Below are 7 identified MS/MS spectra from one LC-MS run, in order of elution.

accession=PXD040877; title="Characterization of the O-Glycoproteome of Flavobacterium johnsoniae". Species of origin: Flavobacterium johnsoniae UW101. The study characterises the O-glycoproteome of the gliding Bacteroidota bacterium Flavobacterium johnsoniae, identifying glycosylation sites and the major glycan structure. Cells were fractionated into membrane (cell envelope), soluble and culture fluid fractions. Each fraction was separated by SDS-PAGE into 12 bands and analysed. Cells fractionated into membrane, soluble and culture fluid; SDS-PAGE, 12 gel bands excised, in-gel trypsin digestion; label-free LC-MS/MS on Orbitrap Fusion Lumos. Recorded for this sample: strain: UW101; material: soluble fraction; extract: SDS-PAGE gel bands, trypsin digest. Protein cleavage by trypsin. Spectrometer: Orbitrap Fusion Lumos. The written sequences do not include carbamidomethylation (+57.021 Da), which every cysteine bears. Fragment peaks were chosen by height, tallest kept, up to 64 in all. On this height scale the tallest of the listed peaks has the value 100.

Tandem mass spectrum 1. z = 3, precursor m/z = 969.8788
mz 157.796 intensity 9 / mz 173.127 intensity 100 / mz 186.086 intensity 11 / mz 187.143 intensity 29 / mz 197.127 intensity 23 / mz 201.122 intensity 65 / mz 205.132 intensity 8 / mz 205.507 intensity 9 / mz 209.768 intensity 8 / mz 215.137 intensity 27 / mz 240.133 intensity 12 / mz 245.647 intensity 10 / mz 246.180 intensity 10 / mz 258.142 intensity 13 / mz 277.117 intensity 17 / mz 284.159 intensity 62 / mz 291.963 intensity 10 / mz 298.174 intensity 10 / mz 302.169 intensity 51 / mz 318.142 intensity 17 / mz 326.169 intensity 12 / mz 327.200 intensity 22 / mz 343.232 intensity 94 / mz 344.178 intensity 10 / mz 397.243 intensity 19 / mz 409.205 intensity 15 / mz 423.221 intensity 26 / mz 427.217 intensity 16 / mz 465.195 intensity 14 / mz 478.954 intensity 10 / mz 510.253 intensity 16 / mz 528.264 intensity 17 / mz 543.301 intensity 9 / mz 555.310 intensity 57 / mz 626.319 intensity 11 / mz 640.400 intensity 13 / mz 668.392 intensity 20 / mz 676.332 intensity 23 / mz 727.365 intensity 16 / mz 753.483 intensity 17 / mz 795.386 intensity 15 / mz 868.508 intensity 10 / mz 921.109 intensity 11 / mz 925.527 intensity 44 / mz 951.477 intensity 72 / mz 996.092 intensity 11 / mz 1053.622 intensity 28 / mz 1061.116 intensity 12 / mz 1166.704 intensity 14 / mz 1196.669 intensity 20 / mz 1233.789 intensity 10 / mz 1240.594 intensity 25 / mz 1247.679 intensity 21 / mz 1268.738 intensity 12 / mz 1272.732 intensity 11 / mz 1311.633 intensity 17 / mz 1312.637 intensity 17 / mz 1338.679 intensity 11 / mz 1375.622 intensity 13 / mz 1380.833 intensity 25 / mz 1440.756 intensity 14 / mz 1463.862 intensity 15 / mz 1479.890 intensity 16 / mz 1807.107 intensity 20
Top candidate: TVTITSNAEGQPTKVLTIKGTVLPDPVK
Conf.: 99%
Chemical formula: C129H223N33O42; Bond coverage: 14 of 27; Neutral mass: 2906.615 Da; Order taken from the database: T1-V2, I4-T5, S6-E9, G10-K14, L16-T17, T21-V22, P24-D25, V27-K28
Explained peaks:
* 173.13 = a2
* 343.23 = y3
* 201.12 = b2
* 284.16 = b3-H2O
* 555.31 = y5
* 302.17 = b3
* 925.53 = y9
* 187.14 = int. TI-CO
* 1053.62 = y10
* 215.14 = int. TI
* 423.22 = int. LPDP
* 1380.83 = y13
* 197.13 = int. PV
* 327.20 = int. PTK
* 668.39 = y6
* 1196.67 = y23^2
* 397.24 = b4-H2O
* 1479.89 = y14
* 409.21 = int. PDPV
* 1166.70 = y11
* 640.40 = int. PTKVLT
* 258.14 = int. GTV
* 326.17 = int. LPD
* 240.13 = int. GTV-H2O
* 996.09 = y19^2
* 186.09 = int. NA
* 868.51 = y8
* 246.18 = y2

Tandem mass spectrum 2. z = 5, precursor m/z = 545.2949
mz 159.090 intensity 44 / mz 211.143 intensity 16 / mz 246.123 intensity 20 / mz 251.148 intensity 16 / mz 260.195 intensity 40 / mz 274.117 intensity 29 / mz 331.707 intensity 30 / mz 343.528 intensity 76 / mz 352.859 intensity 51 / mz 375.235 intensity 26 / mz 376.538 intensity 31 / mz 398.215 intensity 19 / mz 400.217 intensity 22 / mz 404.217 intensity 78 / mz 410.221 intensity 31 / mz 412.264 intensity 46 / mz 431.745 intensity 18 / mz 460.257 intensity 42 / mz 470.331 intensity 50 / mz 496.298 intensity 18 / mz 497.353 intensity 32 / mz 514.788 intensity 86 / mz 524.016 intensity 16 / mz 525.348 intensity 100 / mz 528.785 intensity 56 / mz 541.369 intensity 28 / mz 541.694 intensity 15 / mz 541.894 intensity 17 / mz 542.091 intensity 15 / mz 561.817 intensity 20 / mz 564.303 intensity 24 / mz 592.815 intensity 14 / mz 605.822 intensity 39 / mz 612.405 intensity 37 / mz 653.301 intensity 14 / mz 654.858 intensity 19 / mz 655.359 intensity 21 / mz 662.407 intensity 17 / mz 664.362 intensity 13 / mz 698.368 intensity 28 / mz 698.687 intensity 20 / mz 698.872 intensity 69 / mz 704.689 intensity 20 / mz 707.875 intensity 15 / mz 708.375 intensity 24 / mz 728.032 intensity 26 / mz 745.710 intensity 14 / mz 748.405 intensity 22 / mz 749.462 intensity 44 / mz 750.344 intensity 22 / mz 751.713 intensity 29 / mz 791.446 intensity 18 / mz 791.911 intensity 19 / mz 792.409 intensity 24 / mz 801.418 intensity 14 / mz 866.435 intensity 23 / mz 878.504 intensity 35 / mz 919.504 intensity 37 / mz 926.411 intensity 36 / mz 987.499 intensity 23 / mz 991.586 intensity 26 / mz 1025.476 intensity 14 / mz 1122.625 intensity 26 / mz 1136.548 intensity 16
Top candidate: RAIAIHEAGHATVSWMLEHAAPLIK
Conf.: 99%
Chemical formula: C123H196N36O32S; Bond coverage: 19 of 24; Neutral mass: 2721.438 Da; Order taken from the database: R1-A4, P22-L23, I24-K25
Explained peaks:
* 525.35 = b5
* 698.87 = b14-H2O^2
* 528.79 = b10^2
* 352.86 = b10^3
* 470.33 = y4
* 412.26 = b4
* 159.09 = immonium W
* 749.46 = y7
* 460.26 = b9^2
* 260.20 = y2
* 605.82 = b12-H2O^2
* 612.41 = y6
* 919.50 = b9
* 878.50 = y8
* 497.35 = a5
* 376.54 = b11^3
* 410.22 = b12^3
* 331.71 = b6^2
* 274.12 = int. SW
* 751.71 = b21^3
* 541.37 = y5
* 698.37 = y12^2
* 728.03 = b20^3
* 375.24 = y7^2
* 1122.63 = y10
* 991.59 = y9
* 564.30 = b11^2
* 792.41 = b15-NH3^2
* 708.38 = b14^2 13C
* 987.50 = b18^2
* 866.44 = b16^2
* 655.36 = b13-H2O^2
* 246.12 = int. SW-CO
* 561.82 = y10^2
* 791.91 = b15-H2O^2
* 654.86 = y11^2
* 431.75 = b8^2
* 496.30 = y9^2
* 791.45 = b7
* 662.41 = b6
* 541.89 = p-NH3^5
* 211.14 = int. PL
* 251.15 = int. IH
* 541.69 = p-H2O^5
* 707.88 = b14^2
* 542.09 = p-NH3^5 13C
* 664.36 = b13^2

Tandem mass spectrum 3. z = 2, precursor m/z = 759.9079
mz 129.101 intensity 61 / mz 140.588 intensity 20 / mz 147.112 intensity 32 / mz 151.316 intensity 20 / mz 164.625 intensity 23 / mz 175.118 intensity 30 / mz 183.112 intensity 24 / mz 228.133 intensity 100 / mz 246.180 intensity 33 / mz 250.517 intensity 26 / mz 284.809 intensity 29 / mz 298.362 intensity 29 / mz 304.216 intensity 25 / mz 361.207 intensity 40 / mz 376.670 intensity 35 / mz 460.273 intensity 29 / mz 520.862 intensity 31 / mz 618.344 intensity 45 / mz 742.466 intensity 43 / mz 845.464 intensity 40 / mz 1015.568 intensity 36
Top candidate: LNFEAVNLSAVDVK
Conf.: 99%
Chemical formula: C68H111N17O22; Bond coverage: 8 of 13; Neutral mass: 1517.801 Da; Order taken from the database: L1-N2, F3-E4, A5-V6, N7-L8, S9-A10
Explained peaks:
* 228.13 = b2
* 129.10 = y1-H2O
* 618.34 = y6
* 361.21 = y3
* 845.46 = y8
* 1015.57 = y10
* 246.18 = y2
* 147.11 = y1
* 460.27 = y4

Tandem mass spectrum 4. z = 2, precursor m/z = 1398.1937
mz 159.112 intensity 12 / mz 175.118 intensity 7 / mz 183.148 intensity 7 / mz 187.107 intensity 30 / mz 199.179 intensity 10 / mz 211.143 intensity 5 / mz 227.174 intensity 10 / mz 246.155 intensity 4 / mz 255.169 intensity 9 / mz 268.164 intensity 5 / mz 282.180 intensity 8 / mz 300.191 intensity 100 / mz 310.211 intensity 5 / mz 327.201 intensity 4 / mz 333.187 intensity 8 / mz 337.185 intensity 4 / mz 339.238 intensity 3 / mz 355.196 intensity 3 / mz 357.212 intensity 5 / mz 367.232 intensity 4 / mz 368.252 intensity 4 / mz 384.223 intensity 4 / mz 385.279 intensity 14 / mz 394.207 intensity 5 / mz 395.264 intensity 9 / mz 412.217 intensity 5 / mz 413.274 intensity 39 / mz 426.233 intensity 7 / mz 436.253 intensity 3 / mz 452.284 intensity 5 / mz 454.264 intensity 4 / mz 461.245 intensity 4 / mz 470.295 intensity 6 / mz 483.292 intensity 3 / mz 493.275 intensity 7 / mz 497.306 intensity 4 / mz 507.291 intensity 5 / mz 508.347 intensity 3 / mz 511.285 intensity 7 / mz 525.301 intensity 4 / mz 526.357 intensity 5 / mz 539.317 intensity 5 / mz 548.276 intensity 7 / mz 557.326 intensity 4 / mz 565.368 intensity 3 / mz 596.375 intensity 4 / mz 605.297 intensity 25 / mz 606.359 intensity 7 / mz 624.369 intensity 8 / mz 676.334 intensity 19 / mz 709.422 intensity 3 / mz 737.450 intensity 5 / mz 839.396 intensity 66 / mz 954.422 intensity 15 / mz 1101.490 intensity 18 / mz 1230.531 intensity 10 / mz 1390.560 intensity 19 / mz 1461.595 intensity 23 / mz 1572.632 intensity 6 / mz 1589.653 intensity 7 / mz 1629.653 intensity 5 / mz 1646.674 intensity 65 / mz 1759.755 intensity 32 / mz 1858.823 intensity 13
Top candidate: SVLIIGSGPIVIGQACEFDYAGSQSAR
Conf.: 99%
Chemical formula: C122H195N33O40S; Bond coverage: 21 of 26; Neutral mass: 2794.373 Da; Order taken from the database: S1-V2, G6-I10
Explained peaks:
* 300.19 = b3
* 839.40 = y8
* 1646.67 = y15
* 413.27 = b4
* 1759.76 = y16
* 187.11 = b2
* 605.30 = y6
* 1461.60 = y13
* 1390.56 = y12
* 676.33 = y7
* 1101.49 = y10
* 954.42 = y9
* 385.28 = a4
* 1858.82 = y17
* 159.11 = a2
* 227.17 = int. LI
* 1230.53 = y11
* 199.18 = int. LI-CO
* 395.26 = b4-H2O
* 333.19 = y3
* 282.18 = b3-H2O
* 1589.65 = y14
* 175.12 = y1
* 548.28 = y5
* 183.15 = int. PI-CO
* 1572.63 = y14-NH3
* 310.21 = int. PIV
* 526.36 = b5
* 268.16 = int. GPI
* 211.14 = int. PI
* 1629.65 = y15-NH3
* 461.25 = y4
* 367.23 = int. GPIV
* 246.16 = y2
* 508.35 = b5-H2O
* 565.37 = b6-H2O
* 709.42 = b8-H2O
* 355.20 = int. SGPI

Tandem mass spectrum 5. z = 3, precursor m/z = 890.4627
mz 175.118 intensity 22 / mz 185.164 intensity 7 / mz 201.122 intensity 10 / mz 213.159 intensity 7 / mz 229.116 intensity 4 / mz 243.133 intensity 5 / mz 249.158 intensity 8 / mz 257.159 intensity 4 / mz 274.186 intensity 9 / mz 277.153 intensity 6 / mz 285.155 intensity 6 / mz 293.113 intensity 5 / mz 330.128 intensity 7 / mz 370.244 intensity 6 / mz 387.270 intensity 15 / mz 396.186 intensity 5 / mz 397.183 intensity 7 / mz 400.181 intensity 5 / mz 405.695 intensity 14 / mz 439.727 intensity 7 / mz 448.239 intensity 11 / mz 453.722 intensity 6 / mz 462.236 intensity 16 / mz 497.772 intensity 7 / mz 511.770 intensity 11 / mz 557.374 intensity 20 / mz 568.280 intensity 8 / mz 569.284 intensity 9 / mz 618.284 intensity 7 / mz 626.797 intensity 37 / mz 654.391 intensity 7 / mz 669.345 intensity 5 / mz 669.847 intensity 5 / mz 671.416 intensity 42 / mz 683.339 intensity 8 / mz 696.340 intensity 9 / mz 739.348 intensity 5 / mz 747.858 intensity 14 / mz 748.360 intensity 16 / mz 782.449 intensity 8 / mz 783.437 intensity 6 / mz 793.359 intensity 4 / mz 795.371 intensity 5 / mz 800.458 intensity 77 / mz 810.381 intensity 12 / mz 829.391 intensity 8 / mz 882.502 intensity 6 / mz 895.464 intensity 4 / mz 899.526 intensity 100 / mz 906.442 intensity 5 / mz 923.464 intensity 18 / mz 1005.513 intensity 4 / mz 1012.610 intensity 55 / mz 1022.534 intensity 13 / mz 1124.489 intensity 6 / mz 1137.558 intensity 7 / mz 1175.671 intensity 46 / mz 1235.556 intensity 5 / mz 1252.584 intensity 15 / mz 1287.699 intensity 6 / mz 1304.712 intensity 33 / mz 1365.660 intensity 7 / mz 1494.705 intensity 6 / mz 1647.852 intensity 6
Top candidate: KSTNHQNLVDDIEYLVENGIIVR
Conf.: 99%
Chemical formula: C116H189N33O39; Bond coverage: 17 of 22; Neutral mass: 2668.366 Da; Order taken from the database: K1-H5, G19-I20
Explained peaks:
* 899.53 = y8
* 800.46 = y7
* 1012.61 = y9
* 1175.67 = y10
* 671.42 = y6
* 626.80 = b11^2
* 1304.71 = y11
* 175.12 = y1
* 557.37 = y5
* 923.46 = b8
* 462.24 = b8^2
* 748.36 = b13^2 13C
* 1252.58 = b11
* 387.27 = y3
* 405.70 = b7^2
* 747.86 = b13^2
* 1022.53 = b9
* 810.38 = b7
* 511.77 = b9^2
* 201.12 = int. DI-CO
* 274.19 = y2
* 569.28 = b10^2
* 696.34 = b6
* 568.28 = b5
* 683.34 = b12^2
* 249.16 = int. YL-CO
* 782.45 = y7-H2O
* 829.39 = b14^2
* 213.16 = int. LV
* 618.28 = b11-NH3^2
* 185.16 = int. LV-CO
* 330.13 = int. VDD
* 1137.56 = b10
* 397.18 = b7-NH3^2
* 654.39 = y6-NH3
* 1365.66 = b12
* 453.72 = b8-NH3^2
* 783.44 = y7-NH3
* 882.50 = y8-NH3
* 1494.71 = b13
* 285.16 = int. NGI
* 370.24 = y3-NH3
* 1287.70 = y11-NH3
* 1647.85 = y14
* 277.15 = int. YL
* 293.11 = int. EY
* 739.35 = b13-NH3^2
* 243.13 = int. IE
* 1235.56 = b11-NH3
* 906.44 = b8-NH3
* 400.18 = int. VENG
* 895.46 = a8
* 257.16 = y2-NH3
* 1005.51 = b9-NH3
* 229.12 = int. DI
* 793.36 = b7-NH3

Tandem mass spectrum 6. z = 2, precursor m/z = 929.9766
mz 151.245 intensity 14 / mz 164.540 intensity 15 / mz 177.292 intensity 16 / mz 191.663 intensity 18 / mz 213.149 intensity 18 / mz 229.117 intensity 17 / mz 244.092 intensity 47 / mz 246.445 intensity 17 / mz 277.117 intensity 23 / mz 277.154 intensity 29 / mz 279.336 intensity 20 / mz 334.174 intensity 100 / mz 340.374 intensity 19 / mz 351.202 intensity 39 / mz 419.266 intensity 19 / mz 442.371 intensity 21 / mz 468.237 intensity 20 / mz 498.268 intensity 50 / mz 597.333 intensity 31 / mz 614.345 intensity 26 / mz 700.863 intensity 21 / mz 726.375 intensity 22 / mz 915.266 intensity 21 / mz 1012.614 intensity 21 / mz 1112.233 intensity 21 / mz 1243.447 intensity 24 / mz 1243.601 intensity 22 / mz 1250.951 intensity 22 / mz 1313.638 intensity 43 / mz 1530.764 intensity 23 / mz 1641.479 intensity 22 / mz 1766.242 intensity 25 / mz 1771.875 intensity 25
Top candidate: LGYLVASSNDLEVFGFK
Conf.: 90%
Chemical formula: C87H131N19O26; Bond coverage: 6 of 16; Neutral mass: 1857.939 Da; Order taken from the database: L1-Y3, L4-V5, A6-L11, G15-K17
Explained peaks:
* 334.17 = b3
* 498.27 = y4
* 1313.64 = y12
* 351.20 = y3
* 597.33 = y5
* 277.15 = y2-NH3
* 726.38 = y6

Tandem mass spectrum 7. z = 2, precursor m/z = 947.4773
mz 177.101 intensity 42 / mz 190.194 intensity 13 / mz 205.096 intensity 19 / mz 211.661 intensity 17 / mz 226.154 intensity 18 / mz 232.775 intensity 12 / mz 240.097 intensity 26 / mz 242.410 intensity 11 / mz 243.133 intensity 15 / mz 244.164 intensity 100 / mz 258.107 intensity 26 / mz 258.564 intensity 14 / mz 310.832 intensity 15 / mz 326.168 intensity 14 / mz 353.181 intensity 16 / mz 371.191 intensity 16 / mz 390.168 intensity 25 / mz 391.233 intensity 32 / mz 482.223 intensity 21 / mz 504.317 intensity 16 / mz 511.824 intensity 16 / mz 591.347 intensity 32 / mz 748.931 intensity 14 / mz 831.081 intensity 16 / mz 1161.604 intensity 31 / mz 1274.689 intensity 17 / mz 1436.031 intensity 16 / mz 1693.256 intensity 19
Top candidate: GFGTEQIEQELASLFPK
Conf.: 90%
Chemical formula: C86H132N20O28; Bond coverage: 7 of 16; Neutral mass: 1892.940 Da; Order taken from the database: G1-F2, G3-Q6, E8-A12, P16-K17
Explained peaks:
* 244.16 = y2
* 177.10 = a2
* 391.23 = y3
* 591.35 = y5
* 1161.60 = y10
* 240.10 = int. EQ-H2O
* 258.11 = int. EQ
* 205.10 = b2
* 226.15 = y2-H2O
* 1274.69 = y11
* 371.19 = int. EQI
* 353.18 = int. EQI-H2O
* 504.32 = y4
* 243.13 = int. IE